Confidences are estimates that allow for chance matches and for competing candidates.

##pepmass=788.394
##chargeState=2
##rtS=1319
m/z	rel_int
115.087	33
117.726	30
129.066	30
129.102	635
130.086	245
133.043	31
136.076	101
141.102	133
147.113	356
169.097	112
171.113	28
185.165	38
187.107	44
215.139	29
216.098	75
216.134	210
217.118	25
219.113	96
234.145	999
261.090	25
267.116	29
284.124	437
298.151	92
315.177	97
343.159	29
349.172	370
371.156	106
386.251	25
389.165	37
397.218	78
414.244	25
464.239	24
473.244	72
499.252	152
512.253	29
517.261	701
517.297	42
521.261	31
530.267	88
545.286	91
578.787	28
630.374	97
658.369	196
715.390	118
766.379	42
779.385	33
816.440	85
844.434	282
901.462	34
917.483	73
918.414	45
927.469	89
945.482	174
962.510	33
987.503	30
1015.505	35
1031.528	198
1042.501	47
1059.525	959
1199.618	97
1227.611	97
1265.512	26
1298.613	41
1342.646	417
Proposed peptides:
1. TGRVMLGETNPADSK, 0.99
Modifications: none | Molecular formula: C64H110N20O24S | Matched intensity: 91% | Bond coverage: 12 of 14 | Neutral mass: 1574.773 Da | Residues whose order the peaks leave open: T1-R3
Peak identities: 234.145 is y(2), 1059.525 is b(10), 517.261 is y(5), 129.102 is y(1)-H2O, 284.124 is PAD internal, 1342.646 is b(13), 349.172 is y(3), 147.113 is y(1), 844.434 is b(8), 130.086 is y(1)-NH3, 216.134 is y(2)-H2O, 1031.528 is a(10), 658.369 is b(6), 945.482 is b(9), 499.252 is y(5)-H2O, 141.102 is PA-CO internal, 715.390 is b(7), 169.097 is PA internal, 371.156 is PADS internal, 315.177 is b(3), 1227.611 is b(12), 1199.618 is a(12), 630.374 is a(6), 298.151 is b(3)-NH3, 545.286 is b(5), 927.469 is b(9)-H2O, 530.267 is b(10)^2, 816.440 is a(8), 397.218 is b(4)-NH3, 216.098 is TN internal, 917.483 is a(9), 473.244 is b(9)^2, 1042.501 is b(10)-NH3, 918.414 is y(9), 779.385 is parent-H2O^2, 521.261 is b(10)-H2O^2, 171.113 is LG internal, 578.787 is b(11)^2, 414.244 is b(4), 386.251 is a(4), 217.118 is y(2)-NH3, 464.239 is b(9)-H2O^2

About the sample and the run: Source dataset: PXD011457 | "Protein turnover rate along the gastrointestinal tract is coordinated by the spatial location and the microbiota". Taxon: Mus musculus. Sample conditions: treatment: germ-free. Proteolysis: trypsin. Fragmentation type: HCD.